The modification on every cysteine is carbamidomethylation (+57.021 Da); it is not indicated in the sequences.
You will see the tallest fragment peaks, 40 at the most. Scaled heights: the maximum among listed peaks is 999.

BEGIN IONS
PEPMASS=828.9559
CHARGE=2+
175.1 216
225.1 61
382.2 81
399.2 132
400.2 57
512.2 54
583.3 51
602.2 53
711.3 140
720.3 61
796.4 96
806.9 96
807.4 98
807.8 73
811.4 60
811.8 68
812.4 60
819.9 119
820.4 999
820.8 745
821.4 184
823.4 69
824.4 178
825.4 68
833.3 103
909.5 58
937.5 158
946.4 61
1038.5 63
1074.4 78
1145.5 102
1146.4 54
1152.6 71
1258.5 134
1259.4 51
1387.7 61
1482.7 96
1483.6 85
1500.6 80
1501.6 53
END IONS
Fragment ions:
| m/z | ion |
|---|---|
| 175.1 | y1 |
| 382.2 | b3-NH3 |
| 399.2 | b3 |
| 512.2 | b4 |
| 583.3 | b5 |
| 602.2 | y5-NH3 |
| 711.3 | b6 |
| 720.3 | y6 |
| 796.4 | a7 |
| 807.4 | b7-NH3 |
| 819.9 | precursor-H2O(2+) |
| 820.8 | precursor-NH3(2+) |
| 824.4 | b7 |
| 825.4 | b7 M+1 |
| 833.3 | y7 |
| 909.5 | a8 |
| 937.5 | b8 |
| 946.4 | y8 |
| 1038.5 | b9 |
| 1074.4 | y9 |
| 1145.5 | y10 |
| 1146.4 | y10 M+1 |
| 1152.6 | b10 |
| 1258.5 | y11 |
| 1259.4 | y11 M+1 |
| 1387.7 | y12 |
| 1482.7 | b13 |
| 1500.6 | y13 |
| 1501.6 | y13 M+1 |
Candidate: RLEIAQILTNNSER, 0.99
Mods: none
Elemental formula: C69H121N23O24
Calculated mass: 1655.8955 Da
Precursor mass error: +1.1 ppm
Cleavages seen: 11 of 13
Organism: Trichodesmium erythraeum

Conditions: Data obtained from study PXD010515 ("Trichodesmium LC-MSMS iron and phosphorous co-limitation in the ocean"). The material is from Trichodesmium erythraeum IMS101. Experimental condition: strain: IMS101. Digestion was done with trypsin. Instrument used: Orbitrap Fusion. Low-resolution MS/MS; allow 0.5 m/z on fragment masses.